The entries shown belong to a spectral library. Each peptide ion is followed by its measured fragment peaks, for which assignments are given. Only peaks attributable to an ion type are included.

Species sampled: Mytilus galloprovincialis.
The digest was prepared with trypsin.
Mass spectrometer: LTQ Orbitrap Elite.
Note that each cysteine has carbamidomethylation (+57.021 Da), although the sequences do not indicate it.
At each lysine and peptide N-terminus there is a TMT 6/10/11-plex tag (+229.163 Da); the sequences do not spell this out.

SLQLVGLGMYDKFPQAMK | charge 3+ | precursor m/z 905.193
120.08=101 = Imm-F
136.08=68 = Imm-Y
230.17=999 = cleaved tag
289.21=66 = a1
317.20=253 = b1
376.28=206 = y1
402.29=155 = a2
430.29=130 = b2
507.32=85 = y2
530.35=44 = a3
558.35=534 = b3
671.43=401 = b4
770.51=252 = b5
803.47=340 = y5
827.52=154 = b6
1406.76=111 = b11
Est. probability: 99%

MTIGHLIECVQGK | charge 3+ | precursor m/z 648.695
101.07=23 = Imm-Q
110.07=717 = Imm-H
133.04=16 = Imm-C(cam)
230.17=328 = cleaved tag
272.07=19 = int. EC-H2O
290.08=20 = int. EC
308.17=16 = int. IGH
333.22=23 = a1
376.28=84 = y1
433.30=194 = y2
434.26=24 = a2
462.26=122 = b2
544.33=45 = y3-NH3
547.35=40 = a3
561.36=132 = y3
575.34=95 = b3
632.36=999 = b4
660.42=66 = y4
741.43=102 = a5
769.42=391 = b5
820.45=53 = y5
882.51=51 = b6
949.50=56 = y6
1062.59=18 = y7
Est. probability: 90%

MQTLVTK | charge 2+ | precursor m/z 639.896
101.07=21 = Imm-Q
230.17=999 = cleaved tag
325.19=25 = int. QTL-H2O
333.22=139 = a1
343.20=22 = int. QTL
361.21=202 = b1
376.28=201 = y1
461.27=47 = a2
477.32=203 = y2
489.27=182 = b2
562.32=80 = a3
572.30=32 = b3-H2O
576.39=167 = y3
590.32=263 = b3
675.41=92 = a4
685.39=27 = b4-H2O
689.47=93 = y4
703.40=287 = b4
790.52=112 = y5
802.47=128 = b5
901.55=31 = y6-NH3
903.51=56 = b6
918.58=73 = y6
Est. probability: 99%

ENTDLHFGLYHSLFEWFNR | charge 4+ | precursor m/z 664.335
110.07=999 = Imm-H
120.08=163 = Imm-F
136.08=108 = Imm-Y
158.09=36 = y1-NH3
173.13=26 = int. SL-CO
175.12=71 = y1
201.12=31 = int. SL
225.10=36 = int. HS
230.17=128 = cleaved tag
273.14=25 = int. YH-CO
289.16=37 = y2
301.13=25 = int. YH
419.21=41 = y3-NH3
436.23=41 = y3
470.24=52 = b6 2+
572.29=99 = b8 2+
574.31=29 = b3
618.30=36 = y9 2+
622.31=134 = y4
689.33=673 = b4
751.36=102 = y5
774.42=31 = a5
802.42=344 = b5
898.42=184 = y6
1011.50=83 = y7
1086.54=42 = b7
1098.54=137 = y8
1256.65=88 = b9
Est. probability: 99%